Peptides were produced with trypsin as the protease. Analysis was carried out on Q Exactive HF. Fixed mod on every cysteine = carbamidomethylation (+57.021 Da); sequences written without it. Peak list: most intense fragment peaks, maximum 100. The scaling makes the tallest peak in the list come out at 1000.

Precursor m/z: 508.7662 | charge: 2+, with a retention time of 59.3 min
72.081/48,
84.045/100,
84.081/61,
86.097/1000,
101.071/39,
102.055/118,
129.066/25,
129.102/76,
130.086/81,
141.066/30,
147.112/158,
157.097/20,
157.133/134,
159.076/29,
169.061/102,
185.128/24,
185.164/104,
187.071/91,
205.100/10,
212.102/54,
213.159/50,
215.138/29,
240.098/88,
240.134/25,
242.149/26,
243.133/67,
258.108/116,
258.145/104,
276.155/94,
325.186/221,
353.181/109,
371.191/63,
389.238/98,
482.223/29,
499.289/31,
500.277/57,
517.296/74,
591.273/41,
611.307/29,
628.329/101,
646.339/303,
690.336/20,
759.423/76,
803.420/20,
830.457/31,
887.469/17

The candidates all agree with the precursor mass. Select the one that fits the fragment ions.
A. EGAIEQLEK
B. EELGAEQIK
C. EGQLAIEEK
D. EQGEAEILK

A
Series b and y, matched ions: 10 for A, 3 for B, 5 for C and 4 for D.

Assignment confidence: 99%
Matched peaks:
| m/z | ion |
|---|---|
| 86.097 | imm L/I |
| 646.339 | y5 |
| 147.112 | y1 |
| 157.133 | int(AI-CO) |
| 102.055 | a1 |
| 258.108 | b3 |
| 353.181 | b4-H2O |
| 258.145 | y2-H2O |
| 169.061 | b2-H2O |
| 628.329 | y5-H2O |
| 84.045 | imm E-H2O |
| 389.238 | y3 |
| 276.155 | y2 |
| 187.071 | b2 |
| 240.098 | b3-H2O |
| 130.086 | y1-NH3 |
| 129.102 | y1-H2O |
| 759.423 | y6 |
| 517.296 | y4 |
| 243.133 | int(IE) |
| 371.191 | b4 |
| 84.081 | imm K-NH3 |
| 101.071 | imm Q |
| 830.457 | y7 |
| 499.289 | y4-H2O |
| 159.076 | a2 |
| 215.138 | int(IE-CO) |
| 482.223 | b5-H2O |
| 242.149 | int(QL) |
| 129.066 | int(GA) |
| 185.128 | int(AI) |